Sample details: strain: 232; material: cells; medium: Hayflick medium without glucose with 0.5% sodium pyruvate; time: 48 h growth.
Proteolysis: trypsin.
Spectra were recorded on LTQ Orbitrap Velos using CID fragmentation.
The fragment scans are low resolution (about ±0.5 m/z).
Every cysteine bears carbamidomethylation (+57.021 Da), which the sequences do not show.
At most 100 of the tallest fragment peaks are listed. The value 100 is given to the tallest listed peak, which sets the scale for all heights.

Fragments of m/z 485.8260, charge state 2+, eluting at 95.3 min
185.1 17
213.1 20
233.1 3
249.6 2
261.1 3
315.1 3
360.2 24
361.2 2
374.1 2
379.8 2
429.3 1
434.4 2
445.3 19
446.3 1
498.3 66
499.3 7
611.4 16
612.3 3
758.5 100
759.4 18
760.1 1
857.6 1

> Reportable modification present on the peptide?
No, nothing to report.

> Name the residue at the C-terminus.
Arginine [R].

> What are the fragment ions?
498.3 is y4, 249.6 is y4++, 611.4 is y5, 758.5 is y6, 379.8 is y6++, 213.1 is b2, 360.2 is b3, 185.1 is a2, 445.3 is a4, 361.2 is b3 isotope, 499.3 is y4 isotope, 612.3 is y5 isotope, 759.4 is y6 isotope

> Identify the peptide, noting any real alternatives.
LVFIPILR
Match probability: 0.99

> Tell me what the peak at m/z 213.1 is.
m/z 213.1 is assigned as b2, that is, the first 2 residues (LV), charge 1+.